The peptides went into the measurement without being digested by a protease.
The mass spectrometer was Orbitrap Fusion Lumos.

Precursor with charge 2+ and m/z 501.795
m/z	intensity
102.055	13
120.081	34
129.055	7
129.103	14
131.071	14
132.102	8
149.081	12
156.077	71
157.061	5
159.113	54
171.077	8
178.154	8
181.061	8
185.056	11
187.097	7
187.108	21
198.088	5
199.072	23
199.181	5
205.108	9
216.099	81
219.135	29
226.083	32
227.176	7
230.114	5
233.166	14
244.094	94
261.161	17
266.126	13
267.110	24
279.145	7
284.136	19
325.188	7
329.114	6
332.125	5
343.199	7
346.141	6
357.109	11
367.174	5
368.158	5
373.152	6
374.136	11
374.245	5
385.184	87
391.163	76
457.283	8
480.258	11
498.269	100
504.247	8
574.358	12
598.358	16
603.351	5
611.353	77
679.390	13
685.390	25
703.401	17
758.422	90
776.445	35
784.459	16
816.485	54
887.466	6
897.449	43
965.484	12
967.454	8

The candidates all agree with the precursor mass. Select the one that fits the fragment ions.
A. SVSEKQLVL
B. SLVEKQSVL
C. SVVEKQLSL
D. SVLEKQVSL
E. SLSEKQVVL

D, sequence SVLEKQVSL. Looking at matched b and y ions, we get 3 for A, 5 for B, 5 for C, 9 for D and 1 for E.

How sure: 0.99
Peak assignments: 132.10 = y1 +L; 219.14 = y2 +S; 574.36 = y5 +KQV; 703.40 = y6 +E; 816.49 = y7 +L; 187.11 = b2 +SV; 685.39 = b6; 343.20 = b6++; 784.46 = b7 +V; 159.11 = a2; 102.06 = imm E